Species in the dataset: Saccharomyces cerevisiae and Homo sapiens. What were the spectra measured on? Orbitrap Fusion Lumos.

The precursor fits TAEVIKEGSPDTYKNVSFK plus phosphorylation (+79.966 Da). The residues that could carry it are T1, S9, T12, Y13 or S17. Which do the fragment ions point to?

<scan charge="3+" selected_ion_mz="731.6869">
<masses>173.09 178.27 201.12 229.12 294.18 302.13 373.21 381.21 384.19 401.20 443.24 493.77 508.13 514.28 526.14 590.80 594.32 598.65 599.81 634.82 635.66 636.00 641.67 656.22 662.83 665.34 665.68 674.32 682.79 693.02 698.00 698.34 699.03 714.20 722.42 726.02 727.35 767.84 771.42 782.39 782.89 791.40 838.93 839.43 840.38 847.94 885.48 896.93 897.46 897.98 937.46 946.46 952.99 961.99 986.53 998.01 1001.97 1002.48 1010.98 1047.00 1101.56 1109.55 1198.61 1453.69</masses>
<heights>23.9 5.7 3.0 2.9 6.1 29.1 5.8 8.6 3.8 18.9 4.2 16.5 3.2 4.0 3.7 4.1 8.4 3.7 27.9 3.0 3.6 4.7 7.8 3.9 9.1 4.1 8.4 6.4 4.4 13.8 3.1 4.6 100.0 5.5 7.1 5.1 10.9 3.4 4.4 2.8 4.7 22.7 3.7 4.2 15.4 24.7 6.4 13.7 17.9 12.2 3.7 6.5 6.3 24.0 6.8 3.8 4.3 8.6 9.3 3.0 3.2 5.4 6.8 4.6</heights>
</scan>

The modification must be on S9, not on T12, to fit y8++ at 493.77, y10++ at 599.81 and y10 at 1198.61. There is a fit between y8++ at 493.77, y10++ at 599.81 and y10 at 1198.61 and S9, and none between y8++ at 493.77, y10++ at 599.81 and y10 at 1198.61 and Y13. The signal assigned to b2 at 173.09, b3 at 302.13 and b4 at 401.20 is compatible with S9 and not with T1. The answer is S9, corresponding to TAEVIKEGS[Phospho]PDTYKNVSFK.

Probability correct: 99%
Assignments: 173.09 = b2; 201.12 = internal EV-CO; 229.12 = internal EV; 294.18 = y2; 302.13 = b3; 373.21 = a4; 381.21 = y3; 401.20 = b4; 443.24 = y7++; 493.77 = y8++; 514.28 = b5; 590.80 = y10-H2O++; 594.32 = y5; 599.81 = y10++; 662.83 = y12-H3PO4++; 674.32 = y17+++; 698.00 = y18+++; 698.34 = y18+++ isotope; 699.03 = precursor-H3PO4+++; 722.42 = y6; 727.35 = y13-H3PO4++; 771.42 = b7; 791.40 = y14-H3PO4++; 840.38 = y14++; 847.94 = y15-H3PO4++; 885.48 = y7; 896.93 = y15++; 897.46 = b9-H3PO4; 937.46 = y16-H2O++; 946.46 = y16++; 961.99 = y17-H3PO4++; 986.53 = y8; 1001.97 = y17-H2O++; 1002.48 = y17-NH3++; 1010.98 = y17++; 1101.56 = y9; 1109.55 = b11-H3PO4; 1198.61 = y10; 1453.69 = y13-H3PO4